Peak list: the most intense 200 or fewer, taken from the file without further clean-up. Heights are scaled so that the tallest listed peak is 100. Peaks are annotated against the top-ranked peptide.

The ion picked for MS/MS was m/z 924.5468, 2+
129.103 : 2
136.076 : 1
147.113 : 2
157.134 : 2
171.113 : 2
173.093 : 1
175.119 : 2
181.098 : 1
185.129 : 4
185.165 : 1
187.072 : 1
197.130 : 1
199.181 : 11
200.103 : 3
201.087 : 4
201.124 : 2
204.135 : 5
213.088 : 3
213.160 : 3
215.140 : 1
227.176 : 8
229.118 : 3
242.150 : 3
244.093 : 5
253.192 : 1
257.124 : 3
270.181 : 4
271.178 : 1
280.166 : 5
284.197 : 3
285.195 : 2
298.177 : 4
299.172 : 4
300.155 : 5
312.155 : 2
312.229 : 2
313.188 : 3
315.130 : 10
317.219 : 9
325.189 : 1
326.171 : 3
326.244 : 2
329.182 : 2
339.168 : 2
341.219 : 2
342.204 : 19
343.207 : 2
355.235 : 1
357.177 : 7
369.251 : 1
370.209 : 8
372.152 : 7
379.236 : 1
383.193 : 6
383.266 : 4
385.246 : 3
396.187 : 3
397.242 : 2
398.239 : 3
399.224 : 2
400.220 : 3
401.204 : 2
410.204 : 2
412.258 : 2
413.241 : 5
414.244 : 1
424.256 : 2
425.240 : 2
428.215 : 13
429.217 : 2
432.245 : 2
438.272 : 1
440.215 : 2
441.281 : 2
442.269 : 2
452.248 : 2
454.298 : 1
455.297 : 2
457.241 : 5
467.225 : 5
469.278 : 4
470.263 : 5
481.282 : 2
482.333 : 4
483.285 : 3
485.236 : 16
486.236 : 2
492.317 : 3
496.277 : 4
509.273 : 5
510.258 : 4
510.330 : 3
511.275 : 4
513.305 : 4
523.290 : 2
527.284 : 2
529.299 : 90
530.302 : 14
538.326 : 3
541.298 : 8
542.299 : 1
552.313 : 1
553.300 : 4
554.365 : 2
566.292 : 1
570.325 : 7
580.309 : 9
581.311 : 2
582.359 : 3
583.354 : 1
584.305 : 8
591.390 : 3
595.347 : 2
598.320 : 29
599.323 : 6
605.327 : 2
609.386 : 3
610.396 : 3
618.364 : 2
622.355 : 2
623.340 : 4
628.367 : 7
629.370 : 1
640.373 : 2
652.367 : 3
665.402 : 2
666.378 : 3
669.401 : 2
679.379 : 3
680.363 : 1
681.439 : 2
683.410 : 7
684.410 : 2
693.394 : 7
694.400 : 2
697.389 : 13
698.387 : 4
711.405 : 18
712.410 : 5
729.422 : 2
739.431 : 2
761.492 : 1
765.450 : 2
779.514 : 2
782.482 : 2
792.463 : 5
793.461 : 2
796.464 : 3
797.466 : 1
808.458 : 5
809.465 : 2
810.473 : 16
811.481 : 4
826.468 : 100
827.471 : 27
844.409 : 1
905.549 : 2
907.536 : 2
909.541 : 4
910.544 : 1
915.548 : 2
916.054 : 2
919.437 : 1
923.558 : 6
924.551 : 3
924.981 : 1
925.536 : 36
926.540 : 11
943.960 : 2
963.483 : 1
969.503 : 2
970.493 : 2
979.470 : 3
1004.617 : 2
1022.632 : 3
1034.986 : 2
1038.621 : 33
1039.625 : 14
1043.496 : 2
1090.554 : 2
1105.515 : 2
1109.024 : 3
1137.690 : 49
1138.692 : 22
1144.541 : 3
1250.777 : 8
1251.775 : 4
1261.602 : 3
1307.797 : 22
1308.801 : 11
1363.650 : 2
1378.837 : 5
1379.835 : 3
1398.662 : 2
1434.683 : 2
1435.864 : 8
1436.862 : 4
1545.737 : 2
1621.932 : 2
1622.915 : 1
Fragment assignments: y1+ +K = 147.11, y2+ +G = 204.14, y3+ +L = 317.22, y4+ +D = 432.25, y5+ +P = 529.30, y6+ +V = 628.37, y7+ +T = 729.42, y8+ +P = 826.47, y10+ +IV = 1038.62, y11+ +V = 1137.69, y12+ +I = 1250.78, y13+ +G = 1307.80, y14+ +A = 1378.84, y15+ +G = 1435.86, y17+ +DA = 1621.93, b2+ +LL = 227.18, b3+ +D = 342.20, b4+ +A = 413.24, b5+ +G = 470.26, b6+ +A = 541.30, b7+ +G = 598.32, b8+ +I = 711.41, b9+ +V = 810.47, b11+ +IV = 1022.63, y1-H2O+ = 129.10, y8-H2O+ = 808.46, b5-H2O+ = 452.25, b6-H2O+ = 523.29, b7-H2O+ = 580.31, b8-H2O+ = 693.39, b9-H2O+ = 792.46, b10-H2O+ = 905.55, b11-H2O+ = 1004.62, a2+ = 199.18, a4+ = 385.25, a5+ = 442.27, a6+ = 513.31, a7+ = 570.33, a8+ = 683.41, a9+ = 782.48, precursor-H2O++ = 915.55, precursor++ = 924.55, internal-GI = 171.11, internal-IV-CO = 185.17, internal-DA = 187.07, internal-VP = 197.13, internal-AGA = 200.10, internal-TV = 201.12, internal-PD = 213.09, internal-IV = 213.16, internal-LD = 229.12, internal-AGI = 242.15, internal-DAG = 244.09, internal-AGAG = 257.12, internal-GIV = 270.18, internal-VPT-H2O = 280.17, internal-VPT = 298.18, internal-GAGI = 299.17, internal-LDA = 300.16, internal-VPD = 312.16, internal-VIV = 312.23, internal-DAGA = 315.13, internal-PDL = 326.17, internal-IVI = 326.24, internal-AGIV = 341.22, internal-LDAG = 357.18, internal-PDLG = 383.19, internal-GIVI = 383.27, internal-VPTV = 397.24, internal-VPDL = 425.24, internal-PTVPD = 510.26, internal-PTVPDL = 623.34, b3+ iso1 = 343.21, b4+ iso1 = 414.24, y5+ iso1 = 530.30, b6+ iso1 = 542.30, b7-H2O+ iso1 = 581.31, b7+ iso1 = 599.32, y6+ iso1 = 629.37, a8+ iso1 = 684.41, b8-H2O+ iso1 = 694.40, b8+ iso1 = 712.41, b9-H2O+ iso1 = 793.46, y8-H2O+ iso1 = 809.47, b9+ iso1 = 811.48, y8+ iso1 = 827.47, precursor-H2O++ iso1 = 916.05, y10+ iso1 = 1039.63, y11+ iso1 = 1138.69, y12+ iso1 = 1251.78, y13+ iso1 = 1308.80, y14+ iso1 = 1379.84, y15+ iso1 = 1436.86, y17+ iso1 = 1622.92
Proposed peptide: LLDAGAGIVIVPTVPDLGK, 99%
Mods: none
Formula: C85H146N20O25
Monoisotopic mass: 1847.0768 Da
Precursor error: +1.2 ppm
Intensity explained: 69%
Backbone bonds with an ion: 16 of 18
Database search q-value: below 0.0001
Protein match: Autotransporter domain-containing protein (GPY51_04790, A0A6L9JJC8)
Observed mass: 1847.079 Da

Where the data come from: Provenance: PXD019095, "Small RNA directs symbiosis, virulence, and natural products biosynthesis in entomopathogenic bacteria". The sample comes from Photorhabdus laumondii. Peptides were produced with trypsin as the protease. The mass spectrometer used for acquisition was Q Exactive.